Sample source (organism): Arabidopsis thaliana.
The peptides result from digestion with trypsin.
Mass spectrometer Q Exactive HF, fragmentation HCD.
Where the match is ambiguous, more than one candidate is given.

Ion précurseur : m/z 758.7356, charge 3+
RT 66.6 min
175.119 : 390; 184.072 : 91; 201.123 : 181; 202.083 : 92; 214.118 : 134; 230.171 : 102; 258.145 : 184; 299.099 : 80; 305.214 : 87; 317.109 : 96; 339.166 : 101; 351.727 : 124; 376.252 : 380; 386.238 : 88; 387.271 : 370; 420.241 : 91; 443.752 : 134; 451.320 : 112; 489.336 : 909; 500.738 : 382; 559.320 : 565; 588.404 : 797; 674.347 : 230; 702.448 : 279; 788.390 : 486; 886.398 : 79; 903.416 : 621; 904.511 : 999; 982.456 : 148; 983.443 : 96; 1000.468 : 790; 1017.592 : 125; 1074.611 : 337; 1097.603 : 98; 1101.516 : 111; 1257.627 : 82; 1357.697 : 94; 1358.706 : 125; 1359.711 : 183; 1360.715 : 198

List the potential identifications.
(tmtpro)-AIVNSDLGVTPN(deam)NDGDVIR
Match confidence: 95%

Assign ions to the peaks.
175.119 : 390 y1; 184.072 : 91 internal NS-H2O; 201.123 : 181 internal VT; 202.083 : 92 internal NS; 214.118 : 134 internal VN; 230.171 : 102 ?; 258.145 : 184 internal GVT; 299.099 : 80 internal NSD-H2O; 305.214 : 87 whole tag; 317.109 : 96 internal NSD; 339.166 : 101 ?; 351.727 : 124 ?; 376.252 : 380 b1; 386.238 : 88 ?; 387.271 : 370 y3; 420.241 : 91 ?; 443.752 : 134 ?; 451.320 : 112 ?; 489.336 : 909 b2; 500.738 : 382 y9++; 559.320 : 565 y5; 588.404 : 797 b3; 674.347 : 230 y6; 702.448 : 279 b4; 788.390 : 486 y7; 886.398 : 79 y8-NH3; 903.416 : 621 y8; 904.511 : 999 b6; 982.456 : 148 y9-H2O; 983.443 : 96 y9-NH3; 1000.468 : 790 y9; 1017.592 : 125 b7; 1074.611 : 337 b8; 1097.603 : 98 ?; 1101.516 : 111 y10; 1257.627 : 82 ?; 1357.697 : 94 ?; 1358.706 : 125 ?; 1359.711 : 183 ?; 1360.715 : 198 ?

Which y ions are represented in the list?
y1, y3, y5, y6, y7, y8, y9 and y10.

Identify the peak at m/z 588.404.
m/z 588.404 corresponds to b3, i.e. the first 3 residues (AIV), charge 1+.

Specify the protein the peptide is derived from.
Ribosome-recycling factor, chloroplastic (RRF, Q9M1X0), residues 171 to 189; the same sequence is also encoded elsewhere (other genes: 2).